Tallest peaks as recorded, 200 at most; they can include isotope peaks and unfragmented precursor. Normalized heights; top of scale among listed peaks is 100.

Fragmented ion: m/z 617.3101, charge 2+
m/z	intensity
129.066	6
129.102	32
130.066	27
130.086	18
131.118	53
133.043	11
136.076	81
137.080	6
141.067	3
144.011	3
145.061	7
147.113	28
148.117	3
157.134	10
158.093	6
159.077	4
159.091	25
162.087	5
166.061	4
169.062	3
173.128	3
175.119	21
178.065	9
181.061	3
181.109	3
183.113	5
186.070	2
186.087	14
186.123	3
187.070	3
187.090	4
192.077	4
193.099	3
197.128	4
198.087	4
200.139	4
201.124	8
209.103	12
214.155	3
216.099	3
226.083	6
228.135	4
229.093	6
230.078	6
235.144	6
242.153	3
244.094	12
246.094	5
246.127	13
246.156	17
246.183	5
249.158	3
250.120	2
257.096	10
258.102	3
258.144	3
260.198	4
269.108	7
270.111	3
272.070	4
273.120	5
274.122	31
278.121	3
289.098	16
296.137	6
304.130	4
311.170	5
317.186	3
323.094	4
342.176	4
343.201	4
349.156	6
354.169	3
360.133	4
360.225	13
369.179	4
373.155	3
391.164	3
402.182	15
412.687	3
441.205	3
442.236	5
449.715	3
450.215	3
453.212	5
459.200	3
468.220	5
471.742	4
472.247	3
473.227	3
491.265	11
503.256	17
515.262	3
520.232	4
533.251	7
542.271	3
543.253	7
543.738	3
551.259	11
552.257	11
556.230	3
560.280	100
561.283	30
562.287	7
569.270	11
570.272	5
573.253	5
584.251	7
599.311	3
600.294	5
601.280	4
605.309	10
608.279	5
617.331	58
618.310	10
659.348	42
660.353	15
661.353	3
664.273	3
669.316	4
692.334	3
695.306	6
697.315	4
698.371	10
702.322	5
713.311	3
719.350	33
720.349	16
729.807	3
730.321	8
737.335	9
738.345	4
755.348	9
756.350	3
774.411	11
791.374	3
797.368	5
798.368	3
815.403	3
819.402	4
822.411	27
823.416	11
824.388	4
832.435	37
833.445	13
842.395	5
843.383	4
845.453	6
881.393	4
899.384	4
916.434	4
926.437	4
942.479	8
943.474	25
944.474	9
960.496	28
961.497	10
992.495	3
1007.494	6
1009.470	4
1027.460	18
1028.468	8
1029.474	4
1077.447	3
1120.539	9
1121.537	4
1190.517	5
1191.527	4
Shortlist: {"LC[Carbamidomethyl]QLNNMNVK": "99%"}
Modified residues: carbamidomethylation on C2
Formula: C50H88N16O16S2
Share of listed intensity explained: 25%
Cleavages seen: 8 of 9
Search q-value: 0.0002
Neutral mass: 1232.606 Da
Labelled peaks:
mz,ion
147.113,y1
246.183,y2
360.225,y3
491.265,y4
605.309,y5
719.350,y6
832.435,y7
960.496,y8
274.122,b2
402.182,b3
515.262,b4
129.102,y1-H2O
130.086,y1-NH3
343.201,y3-NH3
702.322,y6-NH3
815.403,y7-NH3
943.474,y8-NH3
246.127,a2
342.176,LNN internal
360.133,NNM internal
459.200,NMNV internal
133.043,imm C(cam)
148.117,y1 isotope
720.349,y6 isotope
833.445,y7 isotope
944.474,y8-NH3 isotope
961.497,y8 isotope

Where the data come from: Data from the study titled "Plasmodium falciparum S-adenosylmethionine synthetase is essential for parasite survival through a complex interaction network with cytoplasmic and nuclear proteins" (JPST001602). The sample: organism: Plasmodium falciparum; strain: NF54; extract: streptavidin pull-down of biotinylated proteins; method: nanoLC-MS/MS Orbitrap Exploris 480 DDA positive mode. Protease for the digest: trypsin. MS2 fragmentation method: HCD.